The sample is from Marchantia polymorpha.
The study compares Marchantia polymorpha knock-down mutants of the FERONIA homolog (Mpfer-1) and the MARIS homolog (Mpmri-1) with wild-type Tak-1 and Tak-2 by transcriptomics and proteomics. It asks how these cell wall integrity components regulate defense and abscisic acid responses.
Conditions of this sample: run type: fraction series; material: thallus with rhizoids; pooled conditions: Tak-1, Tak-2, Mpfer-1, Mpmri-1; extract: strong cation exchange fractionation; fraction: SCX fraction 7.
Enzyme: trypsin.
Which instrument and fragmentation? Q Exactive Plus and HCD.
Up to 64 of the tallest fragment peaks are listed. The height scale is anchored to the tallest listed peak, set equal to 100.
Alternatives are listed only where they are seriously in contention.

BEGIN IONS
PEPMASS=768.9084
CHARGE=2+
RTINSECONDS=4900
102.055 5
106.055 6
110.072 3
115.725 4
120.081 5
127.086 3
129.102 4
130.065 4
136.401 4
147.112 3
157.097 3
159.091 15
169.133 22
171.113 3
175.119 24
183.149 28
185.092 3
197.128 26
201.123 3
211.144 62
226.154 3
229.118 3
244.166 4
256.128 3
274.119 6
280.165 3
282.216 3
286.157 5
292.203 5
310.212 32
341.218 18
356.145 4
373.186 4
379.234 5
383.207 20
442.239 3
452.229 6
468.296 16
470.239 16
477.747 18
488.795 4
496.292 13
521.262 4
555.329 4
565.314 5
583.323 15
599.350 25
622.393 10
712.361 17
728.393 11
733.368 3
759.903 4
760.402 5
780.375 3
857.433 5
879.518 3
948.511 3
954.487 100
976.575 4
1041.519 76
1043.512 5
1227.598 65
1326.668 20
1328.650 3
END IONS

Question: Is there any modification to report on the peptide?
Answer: No, nothing to report.

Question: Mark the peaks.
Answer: y1 = 175.119; y5 = 599.350; y6 = 728.393; y7 = 857.433; y8 = 954.487; y8^2 = 477.747; y9 = 1041.519; y9^2 = 521.262; y10 = 1227.598; y11 = 1326.668; y12^2 = 712.361; b2 = 211.144; b3 = 310.212; b4 = 496.292; b5 = 583.323; b3-18 = 292.203; b5-18 = 565.314; a2 = 183.149; a3 = 282.216; a4 = 468.296; a5 = 555.329; p-18^2 = 759.903; int. SP-28 = 157.097; int. PV-28 = 169.133; int. SP = 185.092; int. PV = 197.128; int. WS = 274.119; int. VW = 286.157; int. PEE = 356.145; int. VWS = 373.186; int. PVW = 383.207; int. PVWS = 470.239; immonium E = 102.055; immonium W = 159.091; p-18^2 13C = 760.402

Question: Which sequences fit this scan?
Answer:
1) LPVWSPEEPIVDR, firm, 99%

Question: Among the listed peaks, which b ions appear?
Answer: b2, b3, b4 and b5.

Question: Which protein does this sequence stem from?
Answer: Tubulin--tyrosine ligase-like protein 12 SET-like domain-containing protein (AXG93_2584s1530, A0A176VGM5), residues 371 to 383 (shared; other genes: 1).

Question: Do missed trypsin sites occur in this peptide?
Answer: No missed cleavages.

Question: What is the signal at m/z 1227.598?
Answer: You are looking at y10 at m/z 1227.598, which corresponds to the last 10 residues (WSPEEPIVDR), charge 1+.